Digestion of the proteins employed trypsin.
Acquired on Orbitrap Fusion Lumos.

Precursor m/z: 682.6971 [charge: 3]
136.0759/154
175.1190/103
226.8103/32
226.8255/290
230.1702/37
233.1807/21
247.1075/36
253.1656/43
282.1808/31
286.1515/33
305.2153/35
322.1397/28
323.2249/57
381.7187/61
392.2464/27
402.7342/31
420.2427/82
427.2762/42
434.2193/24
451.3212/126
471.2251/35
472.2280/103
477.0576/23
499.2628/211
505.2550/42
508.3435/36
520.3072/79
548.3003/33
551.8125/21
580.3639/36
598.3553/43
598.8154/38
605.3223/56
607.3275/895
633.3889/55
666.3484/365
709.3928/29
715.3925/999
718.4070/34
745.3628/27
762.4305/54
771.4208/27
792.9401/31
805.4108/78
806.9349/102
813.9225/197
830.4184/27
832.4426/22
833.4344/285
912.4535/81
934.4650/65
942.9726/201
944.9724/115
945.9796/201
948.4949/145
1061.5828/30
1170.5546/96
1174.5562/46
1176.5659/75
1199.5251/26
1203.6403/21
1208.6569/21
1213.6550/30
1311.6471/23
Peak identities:
- 175.1190: y1 +R
- 434.2193: y3 +MQ
- 505.2550: y4 +A
- 715.3925: y6 +PL
- 830.4184: y7 +D
- 1213.6550: y10 +LRN
- 607.3275: y10 2+
- 813.9225: y14 2+
- 420.2427: b1 +(tmtpro)-D
- 548.3003: b2 +Q
- 605.3223: b3 +G
- 718.4070: b4 +I
- 833.4344: b5 +D
- 551.8125: b7 2+ +LR
- 666.3484: b9 2+ +ND
- 771.4208: b11 2+ +PL
- 806.9349: b12 2+ +A
- 286.1515: y2-NH3
- 598.8154: y10-NH3 2+
- 1311.6471: y11-NH3
- 805.4108: y14-NH3 2+
- 392.2464: a1
- 520.3072: a2
- 282.1808: internal PLA
- 499.2628: internal DLRN
- 305.2153: whole tag
Peptide candidates:
- (tmtpro)-DQGIDLRNDPLAMQR - confident
Formula: C79[13C]7H145N25[15N]2O28S | Theoretical neutral mass: 2045.0649 Da | Precursor error: +2.2 ppm | Explained intensity: 60% | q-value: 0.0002 | Precursor neutral mass: 2045.069 Da | Order not fixed by the main ion series: L6-R7, P10-L11, M13-Q14